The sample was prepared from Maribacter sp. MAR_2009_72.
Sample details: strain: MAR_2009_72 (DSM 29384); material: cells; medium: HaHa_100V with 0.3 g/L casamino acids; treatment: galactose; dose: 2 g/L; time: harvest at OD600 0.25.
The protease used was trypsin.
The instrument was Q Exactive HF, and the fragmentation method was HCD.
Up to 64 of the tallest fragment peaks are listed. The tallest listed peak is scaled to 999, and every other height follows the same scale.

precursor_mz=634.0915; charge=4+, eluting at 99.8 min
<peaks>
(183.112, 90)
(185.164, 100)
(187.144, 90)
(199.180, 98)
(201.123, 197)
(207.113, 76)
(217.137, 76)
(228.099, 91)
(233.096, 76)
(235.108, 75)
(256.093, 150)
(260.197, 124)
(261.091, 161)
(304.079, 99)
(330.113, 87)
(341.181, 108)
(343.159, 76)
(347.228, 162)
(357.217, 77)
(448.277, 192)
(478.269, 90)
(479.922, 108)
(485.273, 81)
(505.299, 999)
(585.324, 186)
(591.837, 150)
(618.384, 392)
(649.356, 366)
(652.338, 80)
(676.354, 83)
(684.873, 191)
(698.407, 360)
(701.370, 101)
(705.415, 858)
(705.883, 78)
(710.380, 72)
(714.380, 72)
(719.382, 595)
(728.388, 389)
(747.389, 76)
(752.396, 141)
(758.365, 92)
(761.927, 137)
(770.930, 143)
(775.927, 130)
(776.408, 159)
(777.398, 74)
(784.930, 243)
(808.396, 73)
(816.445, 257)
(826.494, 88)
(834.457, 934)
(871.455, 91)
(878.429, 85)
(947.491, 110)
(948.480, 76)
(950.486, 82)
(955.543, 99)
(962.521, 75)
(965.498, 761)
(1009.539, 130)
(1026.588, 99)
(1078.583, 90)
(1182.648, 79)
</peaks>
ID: KLDDLLKEAGVDASLMESLGTSIK (0.99)
Mods: none
Formula: C109H189N27O39S
Calculated mass: 2532.3357 Da
Share of listed intensity explained: 72%
Observed mass: 2532.337 Da
Residues the ladder does not order: K1-D3, D4-L5, G10-V11, I23-K24
Assignments:
- int. SL-H2O, 183.112
- int. SL, 201.123
- int. ME-CO, 233.096
- y2, 260.197
- int. ME, 261.091
- int. AGVD, 343.159
- y3, 347.228
- b3, 357.217
- y4, 448.277
- y5, 505.299
- b5, 585.324
- b11(2+), 591.837
- y6, 618.384
- b12(2+), 649.356
- b13(2+), 684.873
- b6, 698.407
- y7, 705.415
- b14-H2O(2+), 719.382
- b14(2+), 728.388
- b15-H2O(2+), 775.927
- b15(2+), 784.930
- y8-H2O, 816.445
- b7, 826.494
- y8, 834.457
- y9-H2O, 947.491
- y9-NH3, 948.480
- b8, 955.543
- y9, 965.498
- b9, 1026.588
- y10, 1078.583